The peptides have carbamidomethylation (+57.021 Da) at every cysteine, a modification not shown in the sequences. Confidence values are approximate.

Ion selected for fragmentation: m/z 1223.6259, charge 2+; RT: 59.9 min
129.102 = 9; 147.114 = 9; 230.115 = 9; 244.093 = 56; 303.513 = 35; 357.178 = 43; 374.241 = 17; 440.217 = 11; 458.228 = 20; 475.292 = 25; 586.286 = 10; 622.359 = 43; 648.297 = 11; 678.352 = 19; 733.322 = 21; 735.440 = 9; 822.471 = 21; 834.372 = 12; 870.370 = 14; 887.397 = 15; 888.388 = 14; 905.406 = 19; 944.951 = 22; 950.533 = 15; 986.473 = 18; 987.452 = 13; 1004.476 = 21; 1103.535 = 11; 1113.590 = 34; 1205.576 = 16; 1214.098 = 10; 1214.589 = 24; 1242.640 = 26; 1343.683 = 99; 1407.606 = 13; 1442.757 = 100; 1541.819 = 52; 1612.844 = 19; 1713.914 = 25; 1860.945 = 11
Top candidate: NEITQM[Oxidation]TAVVTEYQSIFTGAVK, probability 90%
Modified residues: oxidation on M6
Precursor mass error: +11.2 ppm
Explained intensity: 83%
Bond coverage: 18 of 21
Measured neutral mass: 2445.237 Da
Peak labels:
mz,ion
129.102,y1-H2O
147.114,y1
230.115,TQ internal
244.093,b2
357.178,b3
374.241,y4
440.217,b4-H2O
458.228,b4
475.292,y5
586.286,b5
622.359,y6
733.322,b6
735.440,y7
822.471,y8
834.372,b7
887.397,b8-H2O
888.388,b8-NH3
905.406,b8
950.533,y9
986.473,b9-H2O
987.452,b9-NH3
1004.476,b9
1103.535,b10
1113.590,y10
1242.640,y11
1343.683,y12
1442.757,y13
1541.819,y14
1612.844,y15
1713.914,y16
1860.945,y17

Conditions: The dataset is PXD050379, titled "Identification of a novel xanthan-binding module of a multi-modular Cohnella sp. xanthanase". The analysed material came from Cohnella sp. Experimental condition: strain: 56 VKM B-36720; genome: JAZDQE000000000; material: culture supernatant (secretome); extract: in-gel tryptic digest. The proteins underwent trypsin digestion. For these measurements the instrument was Q Exactive HF and fragmentation was done by HCD.